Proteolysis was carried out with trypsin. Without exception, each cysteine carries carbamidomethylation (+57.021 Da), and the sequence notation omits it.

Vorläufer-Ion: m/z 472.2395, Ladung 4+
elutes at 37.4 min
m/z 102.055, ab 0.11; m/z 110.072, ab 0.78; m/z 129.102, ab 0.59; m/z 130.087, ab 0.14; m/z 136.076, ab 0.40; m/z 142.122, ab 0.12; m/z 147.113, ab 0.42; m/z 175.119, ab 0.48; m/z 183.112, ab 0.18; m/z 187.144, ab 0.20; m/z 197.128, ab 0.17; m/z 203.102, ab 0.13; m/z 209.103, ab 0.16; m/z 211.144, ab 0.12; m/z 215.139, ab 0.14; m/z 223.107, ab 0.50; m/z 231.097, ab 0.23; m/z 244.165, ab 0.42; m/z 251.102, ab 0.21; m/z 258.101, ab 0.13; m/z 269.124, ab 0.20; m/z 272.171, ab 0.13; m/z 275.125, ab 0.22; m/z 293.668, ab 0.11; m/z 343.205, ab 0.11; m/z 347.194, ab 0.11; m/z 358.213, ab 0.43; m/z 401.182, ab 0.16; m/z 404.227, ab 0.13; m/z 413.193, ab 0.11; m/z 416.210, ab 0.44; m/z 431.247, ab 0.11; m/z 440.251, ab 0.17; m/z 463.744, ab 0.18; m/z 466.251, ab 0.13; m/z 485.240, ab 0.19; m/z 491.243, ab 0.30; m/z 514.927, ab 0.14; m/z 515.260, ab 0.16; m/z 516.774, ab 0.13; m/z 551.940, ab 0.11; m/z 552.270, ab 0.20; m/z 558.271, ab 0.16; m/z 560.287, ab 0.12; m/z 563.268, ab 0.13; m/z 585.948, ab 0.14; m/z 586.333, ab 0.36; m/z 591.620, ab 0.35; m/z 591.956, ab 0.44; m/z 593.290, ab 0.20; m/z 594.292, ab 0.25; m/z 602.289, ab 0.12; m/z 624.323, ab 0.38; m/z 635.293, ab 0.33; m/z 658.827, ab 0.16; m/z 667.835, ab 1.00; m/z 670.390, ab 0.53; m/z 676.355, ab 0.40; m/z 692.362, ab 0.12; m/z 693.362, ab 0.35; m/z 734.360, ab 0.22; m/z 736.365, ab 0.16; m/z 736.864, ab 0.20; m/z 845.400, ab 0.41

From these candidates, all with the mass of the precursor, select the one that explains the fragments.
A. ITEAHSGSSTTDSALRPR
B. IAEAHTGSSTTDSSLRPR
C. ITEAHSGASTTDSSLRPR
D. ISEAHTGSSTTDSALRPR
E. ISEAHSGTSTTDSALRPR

The answer is C, ITEAHSGASTTDSSLRPR.

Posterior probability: 99%
Peaks accounted for:
ion	m/z
immonium E	102.055
immonium H	110.072
y1	175.119
a2	187.144
b2-H2O	197.128
b2	215.139
y2	272.171
y6++	358.213
y8++	466.251
y14+++	491.243
y15+++	514.927
y15+++ isotope	515.260
y9++	516.774
b5	552.270
y10++	560.287
y17+++	591.620
y17+++ isotope	591.956
y12++	624.323
y13-H2O++	658.827
y13++	667.835
y14++	736.365
y14++ isotope	736.864